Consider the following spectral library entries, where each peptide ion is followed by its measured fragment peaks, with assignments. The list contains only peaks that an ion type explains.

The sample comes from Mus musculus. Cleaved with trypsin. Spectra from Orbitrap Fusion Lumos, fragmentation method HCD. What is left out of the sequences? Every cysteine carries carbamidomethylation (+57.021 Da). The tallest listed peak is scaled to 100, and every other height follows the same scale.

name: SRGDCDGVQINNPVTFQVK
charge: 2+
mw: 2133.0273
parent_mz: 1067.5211
mass: [129.101, 130.085, 147.112, 246.180, 356.229, 357.214, 374.238, 416.190, 521.307, 573.303, 622.356, 658.792, 691.247, 707.321, 756.849, 798.365, 807.370, 818.476, 847.340, 872.396, 932.528, 944.926, 975.401, 1046.564, 1058.521, 1059.012, 1060.485, 1088.483, 1202.530, 1316.573, 1443.804, 1512.688, 1613.729]
i: [9, 10, 15, 30, 20, 13, 25, 35, 44, 14, 54, 19, 100, 17, 16, 20, 21, 37, 34, 11, 19, 20, 33, 13, 20, 74, 16, 30, 29, 75, 17, 39, 13]
ann: ["y1-18", "y1-17", "y1", "y2", "y3-18", "y3-17", "y3", "b4", "y4", "int. PVTFQ", "y5", "b12^2", "b6", "b13^2", "b14^2", "b15-18^2", "b15^2", "y7", "b8", "b16-17^2", "y8", "b17^2", "b9", "y9", "p-18^2", "p-17^2", "a10", "b10", "b11", "b12", "y13", "b14", "b15"]
Assignment confidence: 99%

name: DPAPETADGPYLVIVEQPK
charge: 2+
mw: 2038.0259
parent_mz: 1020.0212
mass: [129.102, 185.092, 199.107, 213.086, 226.153, 227.102, 244.165, 266.113, 284.124, 310.137, 328.150, 354.214, 372.224, 381.177, 501.266, 510.222, 514.214, 600.334, 682.297, 713.421, 812.483, 869.459, 878.463, 925.559, 1185.688, 1242.710, 1357.729, 1428.759, 1529.815, 1755.934]
i: [7, 20, 17, 35, 12, 48, 56, 18, 53, 15, 34, 11, 18, 23, 20, 13, 57, 27, 12, 35, 23, 35, 100, 15, 33, 43, 27, 23, 25, 12]
ann: ["y1-18", "a2", "int. PE-28", "b2", "y2-18", "int. PE", "y2", "b3-18", "b3", "int. PET-18", "int. PET", "y3-18", "y3", "b4", "y4", "b5", "int. PETAD", "y5", "b7", "y6", "y7", "y16-18^2", "y16^2", "y8", "y10", "y11", "y12", "y13", "y14", "y16"]
Assignment confidence: 99%